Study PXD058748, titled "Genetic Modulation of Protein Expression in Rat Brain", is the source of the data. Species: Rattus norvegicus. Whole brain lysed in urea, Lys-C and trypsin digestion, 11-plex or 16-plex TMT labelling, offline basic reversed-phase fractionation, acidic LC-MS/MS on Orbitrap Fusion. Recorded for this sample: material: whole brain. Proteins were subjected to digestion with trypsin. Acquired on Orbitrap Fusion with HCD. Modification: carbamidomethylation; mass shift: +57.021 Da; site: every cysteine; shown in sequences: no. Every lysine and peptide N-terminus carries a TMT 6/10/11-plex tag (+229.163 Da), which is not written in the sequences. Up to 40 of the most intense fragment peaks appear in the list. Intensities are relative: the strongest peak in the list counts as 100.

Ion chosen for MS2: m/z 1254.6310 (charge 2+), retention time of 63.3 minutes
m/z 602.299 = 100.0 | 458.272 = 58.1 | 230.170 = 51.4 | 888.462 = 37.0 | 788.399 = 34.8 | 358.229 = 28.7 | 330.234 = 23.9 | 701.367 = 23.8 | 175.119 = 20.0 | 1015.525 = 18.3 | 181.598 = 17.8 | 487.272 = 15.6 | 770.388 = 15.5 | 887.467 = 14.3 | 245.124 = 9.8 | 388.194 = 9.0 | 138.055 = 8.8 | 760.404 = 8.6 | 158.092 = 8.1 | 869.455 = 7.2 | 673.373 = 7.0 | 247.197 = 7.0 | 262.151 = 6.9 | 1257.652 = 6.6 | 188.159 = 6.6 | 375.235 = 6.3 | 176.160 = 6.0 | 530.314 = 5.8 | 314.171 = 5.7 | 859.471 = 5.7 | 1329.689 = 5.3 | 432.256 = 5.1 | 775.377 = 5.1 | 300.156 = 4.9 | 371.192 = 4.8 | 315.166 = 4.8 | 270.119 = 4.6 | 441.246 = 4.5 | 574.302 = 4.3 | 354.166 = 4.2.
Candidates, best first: {"QEDVSVQLEALDIM[+15.9949]ADMLSR": "75%", "QEDVSVQLEALDIMADM[+15.9949]LSR": "25%"}
Species: Rattus norvegicus
Fragment matches (top candidate):
- 158.092: y1-NH3
- 175.119: y1
- 230.170: whole tag
- 245.124: y2-NH3
- 262.151: y2
- 300.156: int. ALD
- 314.171: int. LEA
- 315.166: int. SVQ
- 330.234: a1
- 358.229: b1
- 371.192: int. QLE
- 375.235: y3
- 487.272: b2
- 574.302: a3
- 602.299: b3
- 673.373: a4
- 701.367: b4
- 760.404: a5
- 770.388: b5-H2O
- 775.377: y7-CH4SO
- 788.399: b5
- 859.471: a6
- 869.455: b6-H2O
- 887.467: b6
- 888.462: y8-CH4SO
- 1015.525: b7
- 1257.652: b9